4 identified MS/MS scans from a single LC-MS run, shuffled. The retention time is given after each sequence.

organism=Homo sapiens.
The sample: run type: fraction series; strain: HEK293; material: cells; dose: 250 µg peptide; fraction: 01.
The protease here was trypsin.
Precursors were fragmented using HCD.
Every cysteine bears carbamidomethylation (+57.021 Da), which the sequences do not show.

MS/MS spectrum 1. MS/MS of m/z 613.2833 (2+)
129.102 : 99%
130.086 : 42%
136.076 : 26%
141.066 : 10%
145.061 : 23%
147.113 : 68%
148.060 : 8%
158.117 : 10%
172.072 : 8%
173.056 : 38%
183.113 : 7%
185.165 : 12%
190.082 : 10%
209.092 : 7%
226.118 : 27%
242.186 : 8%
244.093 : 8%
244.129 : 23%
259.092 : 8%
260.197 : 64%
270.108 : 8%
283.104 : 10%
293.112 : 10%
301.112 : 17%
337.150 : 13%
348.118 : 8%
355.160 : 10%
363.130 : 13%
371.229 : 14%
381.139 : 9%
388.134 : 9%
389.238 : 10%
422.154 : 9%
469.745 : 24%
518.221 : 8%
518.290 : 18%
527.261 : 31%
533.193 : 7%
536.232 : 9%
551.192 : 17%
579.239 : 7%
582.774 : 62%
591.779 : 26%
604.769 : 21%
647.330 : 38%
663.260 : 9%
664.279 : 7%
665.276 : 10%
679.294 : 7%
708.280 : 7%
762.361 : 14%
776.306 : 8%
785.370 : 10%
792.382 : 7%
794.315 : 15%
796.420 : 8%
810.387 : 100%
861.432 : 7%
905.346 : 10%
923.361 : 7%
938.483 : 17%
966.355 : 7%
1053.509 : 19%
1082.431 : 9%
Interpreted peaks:
- 129.102: y(1)-H2O
- 130.086: y(1)-NH3
- 136.076: immonium Y
- 145.061: a(1)
- 147.113: y(1)
- 173.056: b(1)
- 242.186: y(2)-H2O
- 244.129: int. DK
- 259.092: int. EE
- 260.197: y(2)
- 293.112: int. YE
- 371.229: y(3)-H2O
- 388.134: int. EEE
- 389.238: y(3)
- 422.154: int. YEE
- 469.745: y(7)(2+)
- 527.261: y(8)(2+)
- 536.232: int. DKYE
- 579.239: b(4)
- 604.769: parent-NH3(2+)
- 647.330: y(5)
- 708.280: b(5)
- 792.382: y(6)-H2O
- 810.387: y(6)
- 938.483: y(7)
- 1053.509: y(8)
Potential peptides:
1. (+43.01)-EDKYEEEIK | 0.99
Elution time: 61.3 minutes

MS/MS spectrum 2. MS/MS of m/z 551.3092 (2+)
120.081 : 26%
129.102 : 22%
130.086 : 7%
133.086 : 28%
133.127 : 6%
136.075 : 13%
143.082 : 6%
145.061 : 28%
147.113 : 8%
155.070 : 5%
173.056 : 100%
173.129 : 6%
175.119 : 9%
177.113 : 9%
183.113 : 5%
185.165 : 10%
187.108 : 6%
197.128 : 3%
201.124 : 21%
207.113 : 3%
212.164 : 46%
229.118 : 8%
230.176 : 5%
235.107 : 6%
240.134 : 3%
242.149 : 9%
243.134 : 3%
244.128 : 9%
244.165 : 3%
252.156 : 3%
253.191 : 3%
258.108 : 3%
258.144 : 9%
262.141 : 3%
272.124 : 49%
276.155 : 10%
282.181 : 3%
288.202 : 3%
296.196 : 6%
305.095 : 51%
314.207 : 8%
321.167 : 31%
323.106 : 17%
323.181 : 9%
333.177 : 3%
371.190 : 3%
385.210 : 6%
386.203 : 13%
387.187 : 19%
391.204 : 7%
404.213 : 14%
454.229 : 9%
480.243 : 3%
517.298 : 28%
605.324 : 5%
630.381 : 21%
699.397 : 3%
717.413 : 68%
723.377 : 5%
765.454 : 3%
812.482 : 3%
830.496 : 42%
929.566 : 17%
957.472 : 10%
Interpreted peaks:
- 129.102: y(1)-H2O
- 130.086: y(1)-NH3
- 145.061: a(1)
- 147.113: y(1)
- 173.056: b(1)
- 173.129: int. LS-CO
- 183.113: int. LS-H2O
- 201.124: int. LS
- 242.149: int. LQ
- 244.128: a(2)
- 258.108: int. QE
- 258.144: y(2)-H2O
- 272.124: b(2)
- 276.155: y(2)
- 296.196: int. LSL-H2O
- 314.207: int. LSL
- 371.190: int. LQE
- 385.210: b(3)
- 386.203: y(3)-H2O
- 387.187: y(3)-NH3
- 404.213: y(3)
- 454.229: b(4)-H2O
- 517.298: y(4)
- 630.381: y(5)
- 699.397: y(6)-H2O
- 717.413: y(6)
- 812.482: y(7)-H2O
- 830.496: y(7)
- 929.566: y(8)
Potential peptides:
1. (+43.01)-EVLSLLQEK | 0.99
Elution time: 177.4 minutes

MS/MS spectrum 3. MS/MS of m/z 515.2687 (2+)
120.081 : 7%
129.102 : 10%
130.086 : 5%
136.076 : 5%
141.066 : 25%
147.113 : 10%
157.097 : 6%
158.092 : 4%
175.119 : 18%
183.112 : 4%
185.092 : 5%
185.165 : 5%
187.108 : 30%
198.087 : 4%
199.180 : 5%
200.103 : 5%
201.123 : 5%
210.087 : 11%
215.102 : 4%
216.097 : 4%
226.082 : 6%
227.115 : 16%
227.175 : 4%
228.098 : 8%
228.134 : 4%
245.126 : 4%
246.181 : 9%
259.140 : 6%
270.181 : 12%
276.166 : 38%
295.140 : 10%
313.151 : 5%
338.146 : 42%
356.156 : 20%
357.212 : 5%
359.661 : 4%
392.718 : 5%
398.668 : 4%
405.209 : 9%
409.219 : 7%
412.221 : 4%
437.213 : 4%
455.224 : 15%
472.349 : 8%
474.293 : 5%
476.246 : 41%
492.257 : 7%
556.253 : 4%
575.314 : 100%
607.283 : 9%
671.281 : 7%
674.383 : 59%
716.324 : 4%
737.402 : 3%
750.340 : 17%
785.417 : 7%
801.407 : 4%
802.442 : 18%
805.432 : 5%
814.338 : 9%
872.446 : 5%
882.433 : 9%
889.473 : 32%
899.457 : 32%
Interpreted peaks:
- 141.066: b(1)
- 158.092: y(1)-NH3
- 175.119: y(1)
- 198.087: int. SQ-H2O
- 200.103: a(2)
- 210.087: b(2)-H2O
- 216.097: int. SQ
- 228.098: b(2)
- 228.134: int. QV
- 259.140: y(2)-NH3
- 270.181: int. VVA
- 276.166: y(2)
- 338.146: b(3)-H2O
- 356.156: b(3)
- 392.718: y(7)-H2O(2+)
- 405.209: y(3)
- 437.213: b(4)-H2O
- 455.224: b(4)
- 476.246: y(4)
- 575.314: y(5)
- 674.383: y(6)
- 785.417: y(7)-NH3
- 802.442: y(7)
- 872.446: y(8)-NH3
- 889.473: y(8)
Potential peptides:
1. (+43.01)-PSQVVAETR | 0.99
Elution time: 77.8 minutes

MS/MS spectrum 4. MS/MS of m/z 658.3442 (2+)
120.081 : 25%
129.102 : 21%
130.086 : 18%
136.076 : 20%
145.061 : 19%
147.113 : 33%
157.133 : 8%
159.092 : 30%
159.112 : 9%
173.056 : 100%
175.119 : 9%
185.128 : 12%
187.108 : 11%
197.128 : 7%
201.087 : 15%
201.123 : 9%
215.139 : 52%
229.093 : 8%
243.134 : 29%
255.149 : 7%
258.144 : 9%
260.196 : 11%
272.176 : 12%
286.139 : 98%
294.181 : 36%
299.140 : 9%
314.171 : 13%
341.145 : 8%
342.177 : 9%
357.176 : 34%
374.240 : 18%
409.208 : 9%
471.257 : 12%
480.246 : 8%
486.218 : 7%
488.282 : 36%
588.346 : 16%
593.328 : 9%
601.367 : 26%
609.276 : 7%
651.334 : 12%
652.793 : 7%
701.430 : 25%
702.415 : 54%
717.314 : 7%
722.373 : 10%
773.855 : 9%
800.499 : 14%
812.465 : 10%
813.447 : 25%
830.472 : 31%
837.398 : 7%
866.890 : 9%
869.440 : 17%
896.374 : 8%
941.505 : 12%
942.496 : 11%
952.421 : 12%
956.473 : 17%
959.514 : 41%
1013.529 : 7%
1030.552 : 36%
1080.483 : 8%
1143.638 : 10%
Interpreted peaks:
- 129.102: y(1)-H2O
- 130.086: y(1)-NH3
- 145.061: a(1)
- 147.113: y(1)
- 157.133: int. LA-CO
- 173.056: b(1)
- 185.128: int. LA
- 197.128: int. TL-H2O
- 201.087: int. AE
- 215.139: int. TL
- 229.093: int. NN
- 258.144: a(2)
- 260.196: y(2)
- 286.139: b(2)
- 314.171: int. LAE
- 342.177: int. LNN
- 357.176: b(3)
- 374.240: y(3)
- 471.257: y(4)-NH3
- 486.218: b(4)
- 488.282: y(4)
- 601.367: y(5)
- 702.415: y(6)
- 812.465: y(7)-H2O
- 813.447: y(7)-NH3
- 830.472: y(7)
- 941.505: y(8)-H2O
- 942.496: y(8)-NH3
- 959.514: y(8)
- 1013.529: y(9)-NH3
- 1030.552: y(9)
- 1143.638: y(10)
Potential peptides:
1. (+43.01)-ELAEQTLNNIK | 0.99
Elution time: 133.9 minutes